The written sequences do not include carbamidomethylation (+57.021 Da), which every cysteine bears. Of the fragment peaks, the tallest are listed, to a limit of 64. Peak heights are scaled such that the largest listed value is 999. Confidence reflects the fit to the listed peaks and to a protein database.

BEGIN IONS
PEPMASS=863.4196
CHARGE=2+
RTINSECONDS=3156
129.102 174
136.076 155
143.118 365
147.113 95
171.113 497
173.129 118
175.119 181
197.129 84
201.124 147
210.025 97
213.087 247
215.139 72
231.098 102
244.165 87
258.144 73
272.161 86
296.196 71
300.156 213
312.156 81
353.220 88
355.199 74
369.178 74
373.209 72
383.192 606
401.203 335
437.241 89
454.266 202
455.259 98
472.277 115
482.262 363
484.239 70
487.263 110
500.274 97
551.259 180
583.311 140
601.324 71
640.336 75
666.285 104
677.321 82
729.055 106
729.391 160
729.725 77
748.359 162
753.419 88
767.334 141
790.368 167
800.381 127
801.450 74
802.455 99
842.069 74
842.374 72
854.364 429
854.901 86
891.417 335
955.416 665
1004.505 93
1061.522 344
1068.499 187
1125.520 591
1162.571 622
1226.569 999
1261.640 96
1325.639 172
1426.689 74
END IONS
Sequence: GLETVTGLTSTDM[Oxidation]QTR
Confidence: very high, 99%
Modified residues: oxidation on M13 | Elemental formula: C69H120N20O29S | Monoisotopic mass: 1724.8251 Da | Matched intensity: 79% | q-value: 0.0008 | Organism: Ectocarpus siliculosus | Neutral mass: 1724.825 Da | Termini: one end was not made by the enzyme
Ion assignments: y11 = 1226.569, y8 = 955.416, y11-CH4SO = 1162.571, b4-H2O = 383.192, y10 = 1125.520, b2 = 171.113, y7 = 854.364, a2 = 143.118, b5-H2O = 482.262, y10-CH4SO = 1061.522, b4 = 401.203, y8-CH4SO = 891.417, internal-ET-H2O = 213.087, b3 = 300.156, y9 = 1068.499, y1 = 175.119, y4 = 551.259, y12 = 1325.639, y7-CH4SO = 790.368, internal-TV = 201.124, y6 = 767.334, b6-H2O = 583.311, internal-TV-CO = 173.129, a5 = 472.277, y4-CH4SO = 487.263, y5 = 666.285, internal-ET = 231.098, b5 = 500.274, y12-CH4SO = 1261.640, y9-CH4SO = 1004.505, b8-H2O = 753.419, a3 = 272.161, p-NH3++ = 854.901, internal-LT-H2O = 197.129, b7-H2O = 640.336, y13 = 1426.689, internal-VTG = 258.144, a4 = 373.209, internal-LT = 215.139, b6 = 601.324

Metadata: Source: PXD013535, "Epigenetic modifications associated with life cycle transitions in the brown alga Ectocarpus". The sample under study is from Ectocarpus siliculosus. Sample conditions: strain: Ec32; material: histones from isolated nuclei; extract: acid-extracted histones, SDS-PAGE gel band, protease digest. Cleaved with trypsin. How were the spectra acquired? On Q Exactive HF-X, using HCD.